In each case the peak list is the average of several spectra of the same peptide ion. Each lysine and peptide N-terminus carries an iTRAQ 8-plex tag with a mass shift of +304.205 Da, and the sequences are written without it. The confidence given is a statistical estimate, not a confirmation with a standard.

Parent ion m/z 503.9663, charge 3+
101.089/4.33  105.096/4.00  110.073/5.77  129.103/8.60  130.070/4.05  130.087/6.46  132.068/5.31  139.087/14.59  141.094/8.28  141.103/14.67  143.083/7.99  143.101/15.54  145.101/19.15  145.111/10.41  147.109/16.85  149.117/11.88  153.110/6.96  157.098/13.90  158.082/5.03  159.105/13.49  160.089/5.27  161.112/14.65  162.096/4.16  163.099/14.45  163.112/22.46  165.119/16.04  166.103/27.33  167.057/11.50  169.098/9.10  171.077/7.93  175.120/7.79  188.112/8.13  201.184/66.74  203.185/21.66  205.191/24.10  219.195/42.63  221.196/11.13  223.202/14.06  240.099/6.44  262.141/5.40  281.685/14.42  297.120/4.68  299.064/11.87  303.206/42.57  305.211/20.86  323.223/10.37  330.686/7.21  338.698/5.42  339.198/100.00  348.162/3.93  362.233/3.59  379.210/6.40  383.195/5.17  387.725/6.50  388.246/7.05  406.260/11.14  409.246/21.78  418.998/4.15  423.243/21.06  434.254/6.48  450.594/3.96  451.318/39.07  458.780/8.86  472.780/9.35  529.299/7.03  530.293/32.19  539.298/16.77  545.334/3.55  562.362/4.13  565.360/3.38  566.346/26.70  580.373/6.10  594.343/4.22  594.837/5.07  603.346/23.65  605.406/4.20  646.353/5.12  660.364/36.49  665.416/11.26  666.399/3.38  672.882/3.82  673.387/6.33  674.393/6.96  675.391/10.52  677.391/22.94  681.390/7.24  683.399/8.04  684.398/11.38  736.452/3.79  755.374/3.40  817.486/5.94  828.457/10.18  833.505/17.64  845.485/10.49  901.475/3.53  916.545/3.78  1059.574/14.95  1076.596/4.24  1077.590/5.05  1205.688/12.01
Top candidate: TRDPAVDK (very high)
Modifications: only the fixed ones
Molecular formula: C51[13C]14H112N18[15N]2O20
Matched intensity: 34%
Protein: Serine acetyltransferase (cysE, P0A9D4)
Residues: 90-97
Species: Escherichia coli
Peak assignments: b2 2+ = 281.685, intact tag = 305.211, b3-NH3 2+ = 330.686, b3 2+ = 339.198, b4-NH3 2+ = 379.210, internal DPAV = 383.195, b4 2+ = 387.725, b1 = 406.260, b5 2+ = 423.243, y1 = 451.318, b6 2+ = 472.780, b7 2+ = 530.293, b2-NH3 = 545.334, b2 = 562.362, y2 = 566.346, b3-NH3 = 660.364, y3 = 665.416, b3 = 677.391, y4 = 736.452, a5 = 817.486, b5-NH3 = 828.457, y5 = 833.505, b5 = 845.485, b7 = 1059.574

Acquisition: The sample analysed here came from Escherichia coli. Peptides were fragmented with HCD.